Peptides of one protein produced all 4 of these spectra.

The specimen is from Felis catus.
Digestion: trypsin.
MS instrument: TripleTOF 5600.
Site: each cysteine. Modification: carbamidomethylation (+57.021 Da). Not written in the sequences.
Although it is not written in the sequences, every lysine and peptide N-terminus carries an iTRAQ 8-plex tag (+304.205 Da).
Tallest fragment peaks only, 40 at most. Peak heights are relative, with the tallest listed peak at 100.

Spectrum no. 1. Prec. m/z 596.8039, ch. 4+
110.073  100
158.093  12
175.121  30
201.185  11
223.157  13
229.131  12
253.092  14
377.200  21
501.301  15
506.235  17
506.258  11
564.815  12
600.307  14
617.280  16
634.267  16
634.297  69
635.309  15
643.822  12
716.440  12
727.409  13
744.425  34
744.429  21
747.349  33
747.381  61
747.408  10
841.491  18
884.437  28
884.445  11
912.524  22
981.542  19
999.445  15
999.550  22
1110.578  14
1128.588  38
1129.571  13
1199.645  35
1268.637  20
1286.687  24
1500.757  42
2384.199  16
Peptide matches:
1. RGPEPASEASVDHLQEMAR, 99%
Annotation:
110.073  100 = immonium H
158.093  12 = y1-NH3
175.121  30 = y1
201.185  11 = ?
223.157  13 = ?
229.131  12 = y2-NH3
253.092  14 = int(DH)
377.200  21 = y3
501.301  15 = b2-NH3
506.235  17 = y4
506.258  11 = ?
564.815  12 = ?
600.307  14 = ?
617.280  16 = y5-NH3
634.267  16 = ?
634.297  69 = y5
635.309  15 = ?
643.822  12 = ?
716.440  12 = a4
727.409  13 = b4-NH3
744.425  34 = ?
744.429  21 = b4
747.349  33 = ?
747.381  61 = y6
747.408  10 = ?
841.491  18 = b5
884.437  28 = y7
884.445  11 = ?
912.524  22 = b6
981.542  19 = b7-H2O
999.445  15 = ?
999.550  22 = b7
1110.578  14 = b8-H2O
1128.588  38 = b8
1129.571  13 = ?
1199.645  35 = b9
1268.637  20 = b10-H2O
1286.687  24 = b10
1500.757  42 = b12
2384.199  16 = prec

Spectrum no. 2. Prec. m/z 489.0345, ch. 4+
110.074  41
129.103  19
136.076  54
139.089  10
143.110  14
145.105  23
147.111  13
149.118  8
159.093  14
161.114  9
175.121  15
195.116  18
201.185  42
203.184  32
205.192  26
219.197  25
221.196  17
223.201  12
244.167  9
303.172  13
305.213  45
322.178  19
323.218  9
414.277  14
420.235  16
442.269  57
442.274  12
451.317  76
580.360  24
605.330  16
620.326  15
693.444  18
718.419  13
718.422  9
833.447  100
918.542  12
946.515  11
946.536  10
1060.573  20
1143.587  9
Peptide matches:
1. HYLDINTVLEK, 99%
Annotation:
110.074  41 = ?
129.103  19 = ?
136.076  54 = immonium Y
139.089  10 = ?
143.110  14 = ?
145.105  23 = ?
147.111  13 = ?
149.118  8 = ?
159.093  14 = ?
161.114  9 = ?
175.121  15 = ?
195.116  18 = ?
201.185  42 = ?
203.184  32 = ?
205.192  26 = ?
219.197  25 = ?
221.196  17 = ?
223.201  12 = ?
244.167  9 = ?
303.172  13 = b2++
305.213  45 = cleaved tag
322.178  19 = ?
323.218  9 = ?
414.277  14 = a1
420.235  16 = ?
442.269  57 = ?
442.274  12 = b1
451.317  76 = y1
580.360  24 = y2
605.330  16 = b2
620.326  15 = ?
693.444  18 = y3
718.419  13 = b3
718.422  9 = ?
833.447  100 = b4
918.542  12 = ?
946.515  11 = ?
946.536  10 = b5
1060.573  20 = b6
1143.587  9 = ?

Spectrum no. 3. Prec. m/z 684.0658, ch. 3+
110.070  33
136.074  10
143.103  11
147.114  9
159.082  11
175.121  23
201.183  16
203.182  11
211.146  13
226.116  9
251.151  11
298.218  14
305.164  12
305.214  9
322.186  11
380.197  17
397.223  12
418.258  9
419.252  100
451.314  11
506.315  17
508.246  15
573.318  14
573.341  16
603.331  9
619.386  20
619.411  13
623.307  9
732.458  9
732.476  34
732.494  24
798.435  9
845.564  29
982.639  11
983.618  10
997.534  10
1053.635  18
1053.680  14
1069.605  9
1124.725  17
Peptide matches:
1. NPGPQQAAHLLLALFR, 99%
Annotation:
110.070  33 = immonium H
136.074  10 = ?
143.103  11 = ?
147.114  9 = ?
159.082  11 = ?
175.121  23 = y1
201.183  16 = ?
203.182  11 = ?
211.146  13 = ?
226.116  9 = ?
251.151  11 = int(HL)
298.218  14 = ?
305.164  12 = y2-NH3
305.214  9 = cleaved tag
322.186  11 = y2
380.197  17 = int(PGPQ)
397.223  12 = ?
418.258  9 = ?
419.252  100 = b1
451.314  11 = ?
506.315  17 = y4
508.246  15 = ?
573.318  14 = ?
573.341  16 = b3
603.331  9 = b9++
619.386  20 = y5
619.411  13 = ?
623.307  9 = ?
732.458  9 = ?
732.476  34 = y6
732.494  24 = ?
798.435  9 = b5
845.564  29 = y7
982.639  11 = y8
983.618  10 = ?
997.534  10 = b7
1053.635  18 = ?
1053.680  14 = ?
1069.605  9 = ?
1124.725  17 = ?

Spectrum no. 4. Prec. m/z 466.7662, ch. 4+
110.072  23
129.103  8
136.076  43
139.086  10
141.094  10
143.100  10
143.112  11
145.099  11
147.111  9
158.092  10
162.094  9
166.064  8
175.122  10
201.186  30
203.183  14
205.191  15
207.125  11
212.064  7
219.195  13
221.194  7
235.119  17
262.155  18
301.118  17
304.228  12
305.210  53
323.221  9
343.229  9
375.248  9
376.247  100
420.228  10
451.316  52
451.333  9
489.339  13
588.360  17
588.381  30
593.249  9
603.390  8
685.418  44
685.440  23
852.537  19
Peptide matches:
1. ALNNDAYLPHK, 99%
Annotation:
110.072  23 = immonium H
129.103  8 = ?
136.076  43 = immonium Y
139.086  10 = ?
141.094  10 = ?
143.100  10 = ?
143.112  11 = ?
145.099  11 = ?
147.111  9 = ?
158.092  10 = ?
162.094  9 = ?
166.064  8 = ?
175.122  10 = ?
201.186  30 = ?
203.183  14 = ?
205.191  15 = ?
207.125  11 = ?
212.064  7 = ?
219.195  13 = ?
221.194  7 = ?
235.119  17 = ?
262.155  18 = ?
301.118  17 = int(NDA)
304.228  12 = ?
305.210  53 = ?
323.221  9 = ?
343.229  9 = ?
375.248  9 = ?
376.247  100 = b1
420.228  10 = ?
451.316  52 = y1
451.333  9 = ?
489.339  13 = b2
588.360  17 = ?
588.381  30 = y2
593.249  9 = ?
603.390  8 = b3
685.418  44 = ?
685.440  23 = y3
852.537  19 = ?

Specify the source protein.
Ring finger protein 213 (RNF213, A0ABI7Z923).